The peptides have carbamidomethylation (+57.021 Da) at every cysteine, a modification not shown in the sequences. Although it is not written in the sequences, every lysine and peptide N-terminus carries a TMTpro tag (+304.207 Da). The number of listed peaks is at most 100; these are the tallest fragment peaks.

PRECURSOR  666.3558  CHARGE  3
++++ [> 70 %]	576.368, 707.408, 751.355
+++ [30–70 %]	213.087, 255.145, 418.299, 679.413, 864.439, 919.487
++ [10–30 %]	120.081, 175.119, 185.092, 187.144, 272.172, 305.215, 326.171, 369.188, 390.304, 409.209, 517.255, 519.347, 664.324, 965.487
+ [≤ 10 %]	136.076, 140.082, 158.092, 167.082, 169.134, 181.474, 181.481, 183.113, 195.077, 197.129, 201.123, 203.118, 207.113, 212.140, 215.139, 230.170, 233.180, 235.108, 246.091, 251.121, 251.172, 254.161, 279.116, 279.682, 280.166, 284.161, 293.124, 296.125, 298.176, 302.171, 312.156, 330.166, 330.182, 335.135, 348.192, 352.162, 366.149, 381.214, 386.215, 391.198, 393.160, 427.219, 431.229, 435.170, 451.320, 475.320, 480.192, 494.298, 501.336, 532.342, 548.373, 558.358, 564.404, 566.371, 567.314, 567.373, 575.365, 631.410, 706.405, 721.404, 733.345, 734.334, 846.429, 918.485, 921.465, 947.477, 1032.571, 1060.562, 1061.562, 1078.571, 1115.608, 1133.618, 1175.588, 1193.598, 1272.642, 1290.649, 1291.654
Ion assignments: y1 (175.12), y2 (272.17), y3 (386.22), y4 (517.26), y5 (664.32), y6 (751.36), y7 (864.44), y8 (965.49), y9 (1078.57), y10 (1193.60), y11 (1290.65), b1 (418.30), b2 (519.35), b3 (576.37), b4 (707.41), b6 (919.49), b7 (1032.57), b8 (1133.62), y1-17 (158.09), y2-18 (254.16), y2-17 (255.15), y3-17 (369.19), y6-18 (733.35), y6-17 (734.33), y7-18 (846.43), y8-18 (947.48), y9-18 (1060.56), y10-18 (1175.59), y11-18 (1272.64), b2-18 (501.34), b3-18 (558.36), b8-18 (1115.61), a1 (390.30), a3 (548.37), a4 (679.41), internal LS-18 (183.11), internal PD-28 (185.09), internal LT-28 (187.14), internal LT-18 (197.13), internal LS (201.12), internal SF-28 (207.11), internal PD (213.09), internal LT (215.14), internal SF (235.11), internal MN (246.09), internal FM-28 (251.12), internal FM (279.12), internal TLS-18 (284.16), internal TLS (302.17), internal DLT-18 (312.16), internal PDL (326.17), internal DLT (330.17), internal LSF-18 (330.18), internal LSF (348.19), internal SFM (366.15), internal FMN (393.16), internal PDLT (427.22), internal SFMN (480.19), immonium F (120.08), tag ion (305.22), y9-18 13C (1061.56), y11 13C (1291.65)
First choice: LTGMPDLTLSFMNPR, 99%
Formula: C82[13C]7H146N20[15N]2O25S2 | Error: +0.5 ppm | Backbone bonds with an ion: 14 of 14 | Neutral mass: 1996.046 Da

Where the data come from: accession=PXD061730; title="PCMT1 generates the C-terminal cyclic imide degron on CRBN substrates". The study covers Homo sapiens and Mus musculus. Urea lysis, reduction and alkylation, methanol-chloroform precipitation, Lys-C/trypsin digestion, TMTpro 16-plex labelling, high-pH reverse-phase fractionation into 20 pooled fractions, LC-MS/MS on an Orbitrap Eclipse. Recorded for this sample: run type: fraction series; material: hippocampus; tmt channels: wild type and Crbn knockout mice (4 each); fraction: 10. The digesting enzyme was trypsin. The instrument was Orbitrap Eclipse, and the fragmentation method was HCD.